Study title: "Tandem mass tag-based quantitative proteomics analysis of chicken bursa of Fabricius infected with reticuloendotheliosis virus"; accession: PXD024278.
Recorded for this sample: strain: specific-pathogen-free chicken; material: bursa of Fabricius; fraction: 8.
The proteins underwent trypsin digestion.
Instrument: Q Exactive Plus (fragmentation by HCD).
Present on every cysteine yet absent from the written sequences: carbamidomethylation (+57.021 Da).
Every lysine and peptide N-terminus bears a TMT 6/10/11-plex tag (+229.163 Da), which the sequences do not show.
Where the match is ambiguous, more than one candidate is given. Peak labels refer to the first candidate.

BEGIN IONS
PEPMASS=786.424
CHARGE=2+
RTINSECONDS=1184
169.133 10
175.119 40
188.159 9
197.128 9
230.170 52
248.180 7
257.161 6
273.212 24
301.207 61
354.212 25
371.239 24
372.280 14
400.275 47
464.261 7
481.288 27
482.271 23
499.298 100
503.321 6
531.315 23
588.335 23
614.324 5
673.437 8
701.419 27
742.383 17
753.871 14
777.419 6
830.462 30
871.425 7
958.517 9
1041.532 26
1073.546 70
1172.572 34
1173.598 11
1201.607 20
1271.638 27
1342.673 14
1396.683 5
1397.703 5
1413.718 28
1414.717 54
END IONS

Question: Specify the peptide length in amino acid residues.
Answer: Length: 12 residues.

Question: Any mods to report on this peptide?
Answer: None.

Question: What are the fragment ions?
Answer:
175.119 → y1 +R
371.239 → y3 +PV
499.298 → y4 +Q
614.324 → y5 +D
742.383 → y6 +Q
871.425 → y7 +E
1041.532 → y9 +GL
1172.572 → y10 +M
1271.638 → y11 +V
301.207 → b1 +A
400.275 → b2 +V
531.315 → b3 +M
588.335 → b4 +G
701.419 → b5 +L
830.462 → b6 +E
958.517 → b7 +Q
1073.546 → b8 +D
1201.607 → b9 +Q
257.161 → y2-NH3
354.212 → y3-NH3
481.288 → y4-H2O
482.271 → y4-NH3
273.212 → a1
372.280 → a2
503.321 → a3
777.419 → prec-H2O 2+
169.133 → internal PV-CO
197.128 → internal PV
230.170 → cleaved tag

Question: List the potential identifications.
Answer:
* AVMGLEQDQPVR	99%